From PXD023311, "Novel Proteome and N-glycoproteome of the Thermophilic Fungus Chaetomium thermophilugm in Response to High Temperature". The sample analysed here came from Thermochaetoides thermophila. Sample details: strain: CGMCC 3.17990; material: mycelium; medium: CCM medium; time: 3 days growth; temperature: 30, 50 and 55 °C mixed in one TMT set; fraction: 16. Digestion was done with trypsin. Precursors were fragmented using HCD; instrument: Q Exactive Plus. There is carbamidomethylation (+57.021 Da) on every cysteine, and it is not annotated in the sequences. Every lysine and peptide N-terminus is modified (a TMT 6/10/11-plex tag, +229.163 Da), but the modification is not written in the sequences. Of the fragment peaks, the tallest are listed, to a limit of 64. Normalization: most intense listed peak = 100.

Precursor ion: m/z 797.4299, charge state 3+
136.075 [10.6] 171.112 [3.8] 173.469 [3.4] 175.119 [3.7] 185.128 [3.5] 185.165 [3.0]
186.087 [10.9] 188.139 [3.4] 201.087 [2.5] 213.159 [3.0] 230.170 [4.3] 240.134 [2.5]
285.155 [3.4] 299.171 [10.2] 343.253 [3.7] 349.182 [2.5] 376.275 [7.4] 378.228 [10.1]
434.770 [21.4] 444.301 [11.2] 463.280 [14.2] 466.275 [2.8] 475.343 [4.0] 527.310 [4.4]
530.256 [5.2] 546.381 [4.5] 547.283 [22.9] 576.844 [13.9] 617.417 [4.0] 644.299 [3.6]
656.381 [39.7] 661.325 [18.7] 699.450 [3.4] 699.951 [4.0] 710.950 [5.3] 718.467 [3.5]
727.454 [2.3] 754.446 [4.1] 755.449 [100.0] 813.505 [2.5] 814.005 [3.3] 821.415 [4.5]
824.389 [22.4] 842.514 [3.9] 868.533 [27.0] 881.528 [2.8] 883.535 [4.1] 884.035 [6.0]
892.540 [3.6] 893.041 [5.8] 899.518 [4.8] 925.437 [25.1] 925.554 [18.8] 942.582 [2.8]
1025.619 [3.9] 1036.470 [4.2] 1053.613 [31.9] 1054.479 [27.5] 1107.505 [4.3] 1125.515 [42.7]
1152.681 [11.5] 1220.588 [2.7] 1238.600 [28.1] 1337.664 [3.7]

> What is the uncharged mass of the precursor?
It is 2389.268 Da, since (m/z − 1.00728) × 3 gives that value.

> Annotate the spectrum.
175.119  y1
349.182  y3
547.283  y5
661.325  y6
824.389  y7
925.437  y8
1054.479  y9
1125.515  y10
1238.600  y11
1337.664  y12
343.253  b1
444.301  b2
656.381  b4
755.449  b5
868.533  b6
925.554  b7
1053.613  b8
1152.681  b9
530.256  y5-NH3
644.299  y6-NH3
1036.470  y9-H2O
1107.505  y10-H2O
1220.588  y11-H2O
727.454  a5
1025.619  a8
171.112  internal-LG
185.128  internal-IA
185.165  internal-VL-CO
186.087  internal-GQ
201.087  internal-AE
213.159  internal-VL
285.155  internal-GQV
299.171  internal-LGQ
136.075  imm Y
230.170  whole tag

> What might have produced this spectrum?
LTPDVLGQVIAETYNPTSSR 99%

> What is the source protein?
26S proteasome regulatory subunit-like protein (CTHT_0016490, G0S2A0, Chaetomium thermophilum), residues 121 to 140.